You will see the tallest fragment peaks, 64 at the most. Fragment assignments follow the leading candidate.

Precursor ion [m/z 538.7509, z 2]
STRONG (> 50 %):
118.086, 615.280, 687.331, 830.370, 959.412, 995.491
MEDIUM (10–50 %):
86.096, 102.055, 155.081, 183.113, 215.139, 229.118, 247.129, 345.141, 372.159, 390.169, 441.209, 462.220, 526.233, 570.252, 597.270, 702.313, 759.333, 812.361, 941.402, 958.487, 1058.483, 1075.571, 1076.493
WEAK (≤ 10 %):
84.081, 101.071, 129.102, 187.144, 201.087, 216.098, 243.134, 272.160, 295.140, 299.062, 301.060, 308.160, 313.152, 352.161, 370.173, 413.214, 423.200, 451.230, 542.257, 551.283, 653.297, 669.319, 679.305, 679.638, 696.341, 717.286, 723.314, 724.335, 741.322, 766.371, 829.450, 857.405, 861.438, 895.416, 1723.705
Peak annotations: 118.086 is y1 | 247.129 is y2 | 462.220 is y5 | 687.331 is y8 | 243.134 is b2 | 390.169 is b3 | 615.280 is b6 | 702.313 is b7 | 759.333 is b8 | 830.370 is b9 | 959.412 is b10 | 229.118 is y2-H2O | 669.319 is y8-H2O | 372.159 is b3-H2O | 526.233 is b5-H2O | 551.283 is b6-CH4SO | 597.270 is b6-H2O | 741.322 is b8-H2O | 766.371 is b9-CH4SO | 812.361 is b9-H2O | 895.416 is b10-CH4SO | 941.402 is b10-H2O | 102.055 is a1 | 215.139 is a2 | 1076.493 is precursor | 155.081 is internal PG | 201.087 is internal AE | 216.098 is internal GAS | 313.152 is internal PGAS | 345.141 is internal SGAE | 370.173 is internal PGASG | 441.209 is internal PGASGA | 86.096 is imm L/I
Sequence: ELM[Oxidation]PGASGAEV
Estimated confidence: almost certain
Runners-up: none in contention
Chemical formula: C44H73N11O18S
Error: +1.6 ppm
Bonds covered: 7 of 10
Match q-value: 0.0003
Source protein: 26S proteasome regulatory subunit 8 (PSMC5, P62195)
Observed mass: 1075.487 Da
Order taken from the database: E1-L2, P4-A6

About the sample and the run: Sample source (organism): Homo sapiens. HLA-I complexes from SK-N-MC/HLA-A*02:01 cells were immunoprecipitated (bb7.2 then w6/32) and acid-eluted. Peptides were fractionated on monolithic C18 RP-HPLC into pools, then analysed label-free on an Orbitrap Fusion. Conditions of this sample: run type: fraction series; strain: SK-N-MC expressing HLA-A*02:01; material: cells; health: Ewing sarcoma; treatment: untreated; extract: HLA class I peptides (bb7.2 immunoprecipitation); fraction: 6. These are peptides measured without any protease digest. Instrument of acquisition: Orbitrap Fusion.